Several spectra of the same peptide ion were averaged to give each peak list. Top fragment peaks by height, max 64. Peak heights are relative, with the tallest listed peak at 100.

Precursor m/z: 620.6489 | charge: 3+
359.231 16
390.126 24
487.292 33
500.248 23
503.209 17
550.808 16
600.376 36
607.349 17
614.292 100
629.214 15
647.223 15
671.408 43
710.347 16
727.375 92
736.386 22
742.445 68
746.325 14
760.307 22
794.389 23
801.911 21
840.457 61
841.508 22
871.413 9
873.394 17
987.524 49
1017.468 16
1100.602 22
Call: EQMEEILFLINTSHR
Conf.: almost certain, 99%
Modifications: none
Calculated mass: 1858.9247 Da
Intensity explained: 66%
Backbone bonds with an ion: 9 of 14
Stretches of unproven order: E1-Q2, T12-R15
Ion assignments: {"internal-MEE": 390.126, "y4": 500.248, "internal-MEEI": 503.209, "y9(2+)": 550.808, "y10(2+)": 607.349, "y5": 614.292, "b5-H2O": 629.214, "b5": 647.223, "y6-NH3": 710.347, "y6": 727.375, "y12(2+)": 736.386, "b6": 760.307, "y13(2+)": 801.911, "y7": 840.457, "b7": 873.394, "y8": 987.524, "y9": 1100.602}

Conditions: Organism(s): Zea mays. Peptide fragmentation: CID.